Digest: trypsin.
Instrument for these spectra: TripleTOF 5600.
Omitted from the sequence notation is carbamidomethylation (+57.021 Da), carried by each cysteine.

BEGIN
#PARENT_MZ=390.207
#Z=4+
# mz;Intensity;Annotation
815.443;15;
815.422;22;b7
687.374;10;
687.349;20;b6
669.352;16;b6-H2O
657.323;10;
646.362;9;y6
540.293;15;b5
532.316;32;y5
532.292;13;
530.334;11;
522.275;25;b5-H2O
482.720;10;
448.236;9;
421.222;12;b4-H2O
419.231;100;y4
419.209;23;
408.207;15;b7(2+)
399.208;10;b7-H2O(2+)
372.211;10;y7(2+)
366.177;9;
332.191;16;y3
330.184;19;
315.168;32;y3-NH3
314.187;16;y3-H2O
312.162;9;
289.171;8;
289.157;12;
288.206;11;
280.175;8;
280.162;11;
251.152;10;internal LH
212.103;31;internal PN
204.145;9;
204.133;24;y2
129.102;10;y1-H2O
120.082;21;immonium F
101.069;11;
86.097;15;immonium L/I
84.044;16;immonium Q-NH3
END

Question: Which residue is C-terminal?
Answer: K, that is, lysine.

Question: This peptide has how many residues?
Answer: Residue count: 14.

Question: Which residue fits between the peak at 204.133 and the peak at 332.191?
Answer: A residue mass of 128.059, that of glutamine (Q), matches the observed gap of 128.058.

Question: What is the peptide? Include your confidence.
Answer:
1) TLHSTFQPNISQGK 0.99

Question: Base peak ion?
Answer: The peak at m/z 419.231 belongs to y4, i.e. the last 4 residues (SQGK), charge 1+.

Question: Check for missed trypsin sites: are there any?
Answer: None were missed.

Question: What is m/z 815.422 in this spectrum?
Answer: The peak at m/z 815.422 comes from b7, that is, the first 7 residues (TLHSTFQ), charge 1+.